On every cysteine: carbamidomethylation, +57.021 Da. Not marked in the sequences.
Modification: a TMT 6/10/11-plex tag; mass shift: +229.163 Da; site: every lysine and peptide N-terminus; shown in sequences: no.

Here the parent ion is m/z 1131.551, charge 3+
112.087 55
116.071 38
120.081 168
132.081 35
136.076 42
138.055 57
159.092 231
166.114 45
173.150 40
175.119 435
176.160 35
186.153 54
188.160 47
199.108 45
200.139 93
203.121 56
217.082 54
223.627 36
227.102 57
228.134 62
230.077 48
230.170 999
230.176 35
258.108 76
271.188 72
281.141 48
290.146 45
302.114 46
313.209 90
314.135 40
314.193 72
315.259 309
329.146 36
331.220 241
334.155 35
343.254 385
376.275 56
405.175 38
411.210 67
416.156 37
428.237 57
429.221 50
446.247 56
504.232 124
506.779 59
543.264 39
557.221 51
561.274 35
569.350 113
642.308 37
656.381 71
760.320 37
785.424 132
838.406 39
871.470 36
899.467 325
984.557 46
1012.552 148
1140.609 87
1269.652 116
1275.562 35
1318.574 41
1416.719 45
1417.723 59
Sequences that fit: {"LPESENLQEFWDNLIGGVDMVTDDDRR": 0.99}
Modified residues: only the fixed ones
Calculated monoisotopic mass: 3391.6193 Da
Matched intensity: 87%
Cleavages seen: 15 of 26
Taxon: Homo sapiens
Order not shown by the fragments: P2-E3, W11-D12, N13-D19, M20-D23
Peak assignments:
175.119 → y(1) +R
331.220 → y(2) +R
166.114 → y(2)(2+)
446.247 → y(3) +D
223.627 → y(3)(2+)
561.274 → y(4) +D
281.141 → y(4)(2+)
504.232 → y(8)(2+)
838.406 → y(15)(2+)
343.254 → b(1) +L
569.350 → b(3) +PE
656.381 → b(4) +S
785.424 → b(5) +E
899.467 → b(6) +N
1012.552 → b(7) +L
1140.609 → b(8) +Q
1269.652 → b(9) +E
1416.719 → b(10) +F
313.209 → y(2)-H2O
314.193 → y(2)-NH3
428.237 → y(3)-H2O
429.221 → y(3)-NH3
543.264 → y(4)-H2O
760.320 → y(6)-NH3
1318.574 → y(12)-NH3
315.259 → a(1)
871.470 → a(6)
984.557 → a(7)
199.108 → int PE-CO
200.139 → int NL-CO
217.082 → int ES
227.102 → int PE
228.134 → int NL
230.077 → int DN
258.108 → int QE
302.114 → int WD
314.135 → int PES
329.146 → int GGVD
334.155 → int FW
405.175 → int QEF
416.156 → int WDN
557.221 → int PESEN
112.087 → immonium R-NH3
120.081 → immonium F
159.092 → immonium W
230.170 → intact tag
1417.723 → b(10) iso1

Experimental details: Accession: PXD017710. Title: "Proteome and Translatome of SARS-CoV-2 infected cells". Organism(s): Homo sapiens. Experimental condition: run type: fraction series; material: cells; fraction: 4. Digested with trypsin. Spectra from Q Exactive HF, fragmentation method HCD.